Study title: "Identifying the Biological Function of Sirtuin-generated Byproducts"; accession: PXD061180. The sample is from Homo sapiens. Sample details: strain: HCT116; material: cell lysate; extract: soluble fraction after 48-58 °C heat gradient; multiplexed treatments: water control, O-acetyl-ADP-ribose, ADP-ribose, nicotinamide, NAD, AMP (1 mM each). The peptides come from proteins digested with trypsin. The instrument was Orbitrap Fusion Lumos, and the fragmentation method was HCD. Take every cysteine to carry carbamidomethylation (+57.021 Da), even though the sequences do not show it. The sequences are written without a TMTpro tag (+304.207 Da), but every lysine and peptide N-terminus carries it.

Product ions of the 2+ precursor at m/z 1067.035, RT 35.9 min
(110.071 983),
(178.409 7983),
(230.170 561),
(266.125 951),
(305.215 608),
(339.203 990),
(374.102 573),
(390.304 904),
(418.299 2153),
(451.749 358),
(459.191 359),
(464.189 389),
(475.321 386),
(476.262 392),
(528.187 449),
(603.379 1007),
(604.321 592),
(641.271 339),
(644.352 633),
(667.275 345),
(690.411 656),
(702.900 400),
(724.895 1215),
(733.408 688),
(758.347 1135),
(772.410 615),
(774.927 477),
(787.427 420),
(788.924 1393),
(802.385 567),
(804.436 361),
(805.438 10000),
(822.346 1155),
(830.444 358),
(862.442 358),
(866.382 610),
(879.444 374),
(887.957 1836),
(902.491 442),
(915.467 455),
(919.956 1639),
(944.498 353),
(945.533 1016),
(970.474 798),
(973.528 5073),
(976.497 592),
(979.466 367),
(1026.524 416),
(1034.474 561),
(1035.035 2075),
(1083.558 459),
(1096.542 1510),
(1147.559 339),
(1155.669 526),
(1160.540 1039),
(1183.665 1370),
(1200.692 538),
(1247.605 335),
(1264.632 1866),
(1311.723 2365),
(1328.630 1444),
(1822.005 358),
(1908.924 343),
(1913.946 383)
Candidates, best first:
#1 LGQSDPAPLQHQM(+15.99)DIY 0.99
Modified residues: oxidation on M13
Formula: C87[13C]7H146N22[15N]2O30S
Calculated mass: 2132.0533 Da
Protein match: Transketolase (TKT, P29401)
Residues: 187-202
Species: Homo sapiens
Observed mass: 2132.055 Da
Fragment annotation:
(110.071 983) H immonium,
(178.409 7983) unknown,
(230.170 561) unknown,
(266.125 951) int. QH,
(305.215 608) tag ion,
(339.203 990) int. PLQ,
(374.102 573) unknown,
(390.304 904) a1,
(418.299 2153) b1,
(451.749 358) unknown,
(459.191 359) unknown,
(464.189 389) unknown,
(475.321 386) b2,
(476.262 392) int. PLQH,
(528.187 449) int. HQM(+15.99)D,
(603.379 1007) b3,
(604.321 592) int. PLQHQ,
(641.271 339) unknown,
(644.352 633) int. PAPLQH,
(667.275 345) y5-H2O,
(690.411 656) b4,
(702.900 400) unknown,
(724.895 1215) b11^2+,
(733.408 688) unknown,
(758.347 1135) y6-CH4SO,
(772.410 615) unknown,
(774.927 477) unknown,
(787.427 420) b5-H2O,
(788.924 1393) b12^2+,
(802.385 567) unknown,
(804.436 361) unknown,
(805.438 10000) b5,
(822.346 1155) y6,
(830.444 358) unknown,
(862.442 358) b13^2+,
(866.382 610) unknown,
(879.444 374) unknown,
(887.957 1836) unknown,
(902.491 442) b6,
(915.467 455) unknown,
(919.956 1639) b14^2+,
(944.498 353) unknown,
(945.533 1016) a7,
(970.474 798) unknown,
(973.528 5073) b7,
(976.497 592) b15^2+,
(979.466 367) unknown,
(1026.524 416) unknown,
(1034.474 561) unknown,
(1035.035 2075) p-CH4SO^2+,
(1083.558 459) unknown,
(1096.542 1510) y9-CH4SO,
(1147.559 339) unknown,
(1155.669 526) a9,
(1160.540 1039) y9,
(1183.665 1370) b9,
(1200.692 538) unknown,
(1247.605 335) unknown,
(1264.632 1866) y11-CH4SO,
(1311.723 2365) b10,
(1328.630 1444) y11,
(1822.005 358) unknown,
(1908.924 343) unknown,
(1913.946 383) unknown